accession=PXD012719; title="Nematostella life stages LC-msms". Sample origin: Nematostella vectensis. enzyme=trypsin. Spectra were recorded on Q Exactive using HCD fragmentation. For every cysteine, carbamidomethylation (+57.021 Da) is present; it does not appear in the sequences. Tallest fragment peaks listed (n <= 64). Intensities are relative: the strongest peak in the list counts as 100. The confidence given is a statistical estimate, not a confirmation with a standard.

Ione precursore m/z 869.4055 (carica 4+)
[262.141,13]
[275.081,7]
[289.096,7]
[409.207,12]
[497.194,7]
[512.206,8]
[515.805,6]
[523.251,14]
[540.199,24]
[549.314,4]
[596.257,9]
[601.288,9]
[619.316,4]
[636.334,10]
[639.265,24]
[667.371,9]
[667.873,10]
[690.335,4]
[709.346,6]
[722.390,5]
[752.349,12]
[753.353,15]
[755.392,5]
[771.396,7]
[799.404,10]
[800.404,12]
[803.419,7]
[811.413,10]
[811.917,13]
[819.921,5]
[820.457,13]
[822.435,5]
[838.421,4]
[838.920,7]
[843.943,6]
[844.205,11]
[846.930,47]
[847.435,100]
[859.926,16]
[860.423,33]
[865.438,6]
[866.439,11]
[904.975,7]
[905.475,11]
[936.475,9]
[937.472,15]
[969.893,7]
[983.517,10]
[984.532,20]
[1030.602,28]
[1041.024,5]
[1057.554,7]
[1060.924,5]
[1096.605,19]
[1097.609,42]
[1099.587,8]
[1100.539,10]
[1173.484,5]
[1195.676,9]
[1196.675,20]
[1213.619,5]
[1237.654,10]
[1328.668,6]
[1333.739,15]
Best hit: FCAPSDHCPIM(ox)DKDWEN(deam)PAGVPISAILFGGR [long shot]; else FCAPSDHCPIM(ox)DKDWENPAGVPISAILFGGR at M+1 [long shot]
Fragment matches for the leading candidate: 549.314 = y5 | 820.457 = y8 | 1030.602 = y10 | 515.805 = y10²⁺ | 1060.924 = b17²⁺ | 1173.484 = b20²⁺